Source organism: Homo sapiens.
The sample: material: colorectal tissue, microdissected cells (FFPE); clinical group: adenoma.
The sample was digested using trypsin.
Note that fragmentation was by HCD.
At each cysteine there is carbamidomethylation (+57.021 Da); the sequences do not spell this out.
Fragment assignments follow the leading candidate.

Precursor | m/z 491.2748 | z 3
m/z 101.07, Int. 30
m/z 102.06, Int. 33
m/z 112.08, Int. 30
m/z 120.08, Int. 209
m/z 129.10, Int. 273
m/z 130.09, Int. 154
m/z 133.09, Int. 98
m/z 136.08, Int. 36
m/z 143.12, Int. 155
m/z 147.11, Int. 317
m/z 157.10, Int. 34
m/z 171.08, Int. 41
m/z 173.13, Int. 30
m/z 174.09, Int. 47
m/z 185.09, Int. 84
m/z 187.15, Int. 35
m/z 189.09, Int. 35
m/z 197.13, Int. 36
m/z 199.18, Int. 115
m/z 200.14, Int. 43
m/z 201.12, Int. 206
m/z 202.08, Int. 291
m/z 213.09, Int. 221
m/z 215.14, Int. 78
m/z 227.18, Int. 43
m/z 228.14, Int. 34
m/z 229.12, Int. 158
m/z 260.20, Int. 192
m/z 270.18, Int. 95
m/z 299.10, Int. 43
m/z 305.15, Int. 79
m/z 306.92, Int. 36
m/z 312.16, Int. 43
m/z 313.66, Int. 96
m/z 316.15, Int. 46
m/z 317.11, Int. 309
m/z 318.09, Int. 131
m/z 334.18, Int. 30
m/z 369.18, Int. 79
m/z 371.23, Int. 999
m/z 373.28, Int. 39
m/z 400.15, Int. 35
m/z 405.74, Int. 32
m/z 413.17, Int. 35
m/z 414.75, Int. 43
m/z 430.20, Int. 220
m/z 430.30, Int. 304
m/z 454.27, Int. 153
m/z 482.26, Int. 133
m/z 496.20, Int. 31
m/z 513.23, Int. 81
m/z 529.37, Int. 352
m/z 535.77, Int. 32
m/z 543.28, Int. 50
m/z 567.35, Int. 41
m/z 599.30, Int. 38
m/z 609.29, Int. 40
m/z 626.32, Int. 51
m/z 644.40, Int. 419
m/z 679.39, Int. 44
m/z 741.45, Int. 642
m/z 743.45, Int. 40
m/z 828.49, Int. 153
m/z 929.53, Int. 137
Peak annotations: y1-H2O at 129.10, y1-NH3 at 130.09, y1 at 147.11, int VG at 157.10, int TS-H2O at 171.08, a2 at 174.09, int SP at 185.09, y3++ at 187.15, int TS at 189.09, int LT-H2O at 197.13, int LL-CO at 199.18, int DL-CO at 201.12, b2 at 202.08, int PD at 213.09, int LT at 215.14, int LL at 227.18, int DL at 229.12, y2 at 260.20, int VGL at 270.18, b3-H2O at 299.10, int PDV at 312.16, int SDL at 316.15, b3 at 317.11, int PDVG at 369.18, y7++ at 371.23, y3 at 373.28, y8-H2O++ at 405.74, b4-NH3 at 413.17, y8++ at 414.75, b4 at 430.20, y4 at 430.30, int PDVGL at 482.26, y5 at 529.37, b5 at 543.28, b6-H2O at 626.32, y6 at 644.40, y13++ at 679.39, y7 at 741.45, y8 at 828.49, y9 at 929.53
Rank 1: NSDLLTSPDVGLLK
P(correct): 99%
PTMs: none | Theoretical neutral mass: 1470.7930 Da | Matched intensity: 81% | Bond coverage: 13 of 13 | Source protein: Transcription factor Jun (JUN, P05412) | Species: Homo sapiens